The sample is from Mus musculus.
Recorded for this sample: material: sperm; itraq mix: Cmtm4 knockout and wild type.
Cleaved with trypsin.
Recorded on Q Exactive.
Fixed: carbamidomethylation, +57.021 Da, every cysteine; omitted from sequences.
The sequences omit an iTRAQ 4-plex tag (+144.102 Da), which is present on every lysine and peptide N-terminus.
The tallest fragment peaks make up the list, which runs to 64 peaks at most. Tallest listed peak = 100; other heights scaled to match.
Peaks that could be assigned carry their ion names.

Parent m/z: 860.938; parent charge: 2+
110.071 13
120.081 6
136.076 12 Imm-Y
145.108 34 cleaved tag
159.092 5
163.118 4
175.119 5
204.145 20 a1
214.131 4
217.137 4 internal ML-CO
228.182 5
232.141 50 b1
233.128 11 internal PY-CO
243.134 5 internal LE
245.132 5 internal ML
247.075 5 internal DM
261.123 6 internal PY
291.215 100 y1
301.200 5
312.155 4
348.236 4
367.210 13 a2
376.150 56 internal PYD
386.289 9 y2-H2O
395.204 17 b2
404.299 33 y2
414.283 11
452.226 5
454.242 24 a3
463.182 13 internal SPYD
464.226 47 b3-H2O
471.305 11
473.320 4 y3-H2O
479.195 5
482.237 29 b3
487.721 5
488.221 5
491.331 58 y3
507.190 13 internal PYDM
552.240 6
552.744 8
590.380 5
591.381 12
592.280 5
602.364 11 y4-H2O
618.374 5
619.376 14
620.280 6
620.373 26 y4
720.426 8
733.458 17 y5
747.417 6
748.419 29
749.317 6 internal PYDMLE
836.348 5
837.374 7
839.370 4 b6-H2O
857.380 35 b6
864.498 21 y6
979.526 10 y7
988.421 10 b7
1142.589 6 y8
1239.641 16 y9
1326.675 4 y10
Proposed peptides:
- SYSPYDMLESIK (very strong, 99%)
Monoisotopic mass: 1719.8633 Da
Bonds covered: 11 of 11
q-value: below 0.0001
Organism: Mus musculus